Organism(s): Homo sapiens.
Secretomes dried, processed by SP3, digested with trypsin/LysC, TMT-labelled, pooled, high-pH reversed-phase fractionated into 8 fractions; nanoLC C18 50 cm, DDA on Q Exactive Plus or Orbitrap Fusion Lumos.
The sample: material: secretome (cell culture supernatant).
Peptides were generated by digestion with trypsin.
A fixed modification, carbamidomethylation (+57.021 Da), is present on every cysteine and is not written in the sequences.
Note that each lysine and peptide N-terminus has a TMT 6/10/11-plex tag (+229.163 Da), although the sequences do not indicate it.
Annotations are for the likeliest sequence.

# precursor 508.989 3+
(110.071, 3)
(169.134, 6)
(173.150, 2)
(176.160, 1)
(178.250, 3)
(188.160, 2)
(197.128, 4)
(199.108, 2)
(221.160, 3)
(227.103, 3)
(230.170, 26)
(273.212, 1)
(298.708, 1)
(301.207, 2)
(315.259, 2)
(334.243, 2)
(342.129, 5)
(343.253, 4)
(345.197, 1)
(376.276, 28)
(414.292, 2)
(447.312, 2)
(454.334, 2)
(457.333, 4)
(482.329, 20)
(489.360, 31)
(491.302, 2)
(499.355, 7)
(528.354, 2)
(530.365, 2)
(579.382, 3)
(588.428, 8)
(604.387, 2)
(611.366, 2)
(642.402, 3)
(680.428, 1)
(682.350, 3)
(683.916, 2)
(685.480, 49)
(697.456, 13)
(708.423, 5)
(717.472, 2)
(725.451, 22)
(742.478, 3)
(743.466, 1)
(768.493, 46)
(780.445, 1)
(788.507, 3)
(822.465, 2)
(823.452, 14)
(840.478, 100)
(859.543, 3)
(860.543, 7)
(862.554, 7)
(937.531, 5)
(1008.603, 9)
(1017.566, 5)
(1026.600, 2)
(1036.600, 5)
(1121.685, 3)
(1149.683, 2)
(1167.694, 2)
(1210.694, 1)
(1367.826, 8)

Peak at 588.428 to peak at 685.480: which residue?
That is a gap of 97.052, so it matches proline (P) (residue mass 97.053).

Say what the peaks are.
376.276 y1, 489.360 y2, 588.428 y3, 685.480 y4, 1026.600 y7, 343.253 b1, 499.355 b2, 298.708 b3++, 725.451 b4, 840.478 b5, 937.531 b6, 1036.600 b7, 1149.683 b8, 482.329 b2-NH3, 579.382 b3-NH3, 708.423 b4-NH3, 822.465 b5-H2O, 823.452 b5-NH3, 315.259 a1, 697.456 a4, 1008.603 a7, 1121.685 a8, 169.134 PV-CO internal, 197.128 PV internal, 199.108 PE-CO internal, 227.103 PE internal, 342.129 PED internal, 230.170 tag ion

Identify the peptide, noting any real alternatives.
LRPEDPVLK (prob. 99%)